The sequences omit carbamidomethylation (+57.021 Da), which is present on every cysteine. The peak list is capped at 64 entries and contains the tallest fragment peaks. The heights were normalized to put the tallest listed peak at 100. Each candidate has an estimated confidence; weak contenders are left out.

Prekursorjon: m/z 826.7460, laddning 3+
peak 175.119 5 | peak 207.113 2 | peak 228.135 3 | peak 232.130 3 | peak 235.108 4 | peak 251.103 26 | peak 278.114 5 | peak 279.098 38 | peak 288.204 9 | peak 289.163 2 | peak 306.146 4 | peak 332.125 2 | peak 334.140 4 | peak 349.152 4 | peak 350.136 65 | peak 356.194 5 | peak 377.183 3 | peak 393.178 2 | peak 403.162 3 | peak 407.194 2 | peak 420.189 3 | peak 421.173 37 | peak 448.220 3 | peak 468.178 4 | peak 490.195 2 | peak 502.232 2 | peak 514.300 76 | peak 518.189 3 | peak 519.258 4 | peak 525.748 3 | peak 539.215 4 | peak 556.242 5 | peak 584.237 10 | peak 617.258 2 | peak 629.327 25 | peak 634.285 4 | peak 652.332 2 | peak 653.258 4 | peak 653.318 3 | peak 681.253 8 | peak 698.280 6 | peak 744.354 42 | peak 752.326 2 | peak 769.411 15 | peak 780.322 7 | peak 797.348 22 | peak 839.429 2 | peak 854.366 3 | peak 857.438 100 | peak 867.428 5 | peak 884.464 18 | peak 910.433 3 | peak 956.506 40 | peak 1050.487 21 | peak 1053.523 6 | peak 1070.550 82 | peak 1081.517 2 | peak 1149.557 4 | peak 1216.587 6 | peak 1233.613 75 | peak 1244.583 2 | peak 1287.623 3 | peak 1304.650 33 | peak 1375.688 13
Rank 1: NLQPDTPYTVTVVPVYTEGDGGR
Est. probability: 0.90
Other possibilities: none close
PTMs: none; Formula: C109H168N28O38; Theoretical neutral mass: 2477.2074 Da; Explained intensity: 5%
What each peak is: y1 = 175.119 | b2 = 228.135 | y3 = 289.163 | b3 = 356.194 | y10²⁺ = 525.748 | y8 = 854.366 | y10 = 1050.487 | y11 = 1149.557
Probable second peptide in the scan: DYAAYNVLDDPELR, charge 2, m/z 827.39; its peaks: b2 = 279.098 | y2 = 288.204 | b3 = 350.136 | b4 = 421.173 | y4 = 514.300 | b5 = 584.237 | y5 = 629.327 | b6 = 698.280 | y6 = 744.354 | b7 = 797.348 | y7 = 857.438 | b8 = 910.433 | y8 = 956.506 | y9 = 1070.550 | y10 = 1233.613 | y11 = 1304.650 | y12 = 1375.688

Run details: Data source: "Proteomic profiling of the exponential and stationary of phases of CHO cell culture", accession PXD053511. Source species: Cricetulus griseus. The sample: strain: CHO-K1GS (non-antibody producing); material: cell pellet; medium: CD FortiCHO with 4 mM L-glutamine; treatment: cycloheximide before harvest; dose: 100 µg/ml for 5 min; time: 96 h (exponential phase). Digest: trypsin. Note that the data were acquired on Orbitrap Eclipse with HCD fragmentation.